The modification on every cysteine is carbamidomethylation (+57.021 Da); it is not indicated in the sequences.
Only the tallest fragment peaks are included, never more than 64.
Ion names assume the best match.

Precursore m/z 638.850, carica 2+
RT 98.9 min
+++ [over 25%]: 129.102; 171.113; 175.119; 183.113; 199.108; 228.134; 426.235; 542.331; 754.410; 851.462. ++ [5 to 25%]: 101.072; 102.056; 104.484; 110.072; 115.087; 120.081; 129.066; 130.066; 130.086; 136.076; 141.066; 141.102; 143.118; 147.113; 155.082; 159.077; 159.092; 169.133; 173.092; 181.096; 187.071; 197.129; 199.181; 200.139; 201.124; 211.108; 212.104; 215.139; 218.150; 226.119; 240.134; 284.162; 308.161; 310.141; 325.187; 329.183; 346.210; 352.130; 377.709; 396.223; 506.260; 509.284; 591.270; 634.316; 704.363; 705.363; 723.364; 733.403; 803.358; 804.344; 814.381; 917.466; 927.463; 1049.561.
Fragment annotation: 147.113 -> y1; 218.150 -> y2; 346.210 -> y3; 542.331 -> y5; 329.183 -> y6^2; 754.410 -> y7; 377.709 -> y7^2; 851.462 -> y8; 1049.561 -> y10; 228.134 -> b2; 325.187 -> b3; 426.235 -> b4; 129.102 -> y1-18; 130.086 -> y1-17; 201.124 -> y2-17; 211.108 -> b2-17; 308.161 -> b3-17; 506.260 -> b5-17; 200.139 -> a2; 169.133 -> int PV-28; 171.113 -> int PT-28; 181.096 -> int PT-18; 197.129 -> int PV; 199.108 -> int PT; 212.104 -> int NP; 310.141 -> int PPD; 396.223 -> int PVQA; 634.316 -> int PPDPVQ; 101.072 -> imm. Q
What it could be:
#1 LNPTPPDPVQAK, near certain, 99%
Modified residues: none
Elemental formula: C57H93N15O18
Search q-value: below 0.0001
Protein: Membrane protein insertase YidC (yidC, P65623)
Residues: 500-511
Taxon: Bordetella bronchiseptica

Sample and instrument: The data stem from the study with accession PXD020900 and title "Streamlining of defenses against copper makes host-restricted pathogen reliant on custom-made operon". The sample comes from Bordetella bronchiseptica. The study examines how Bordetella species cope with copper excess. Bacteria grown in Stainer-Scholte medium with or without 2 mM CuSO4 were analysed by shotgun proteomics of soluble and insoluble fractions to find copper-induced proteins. The sample: material: cells; medium: Stainer-Scholte medium. Peptides were generated by digestion with trypsin. Recorded on Q Exactive.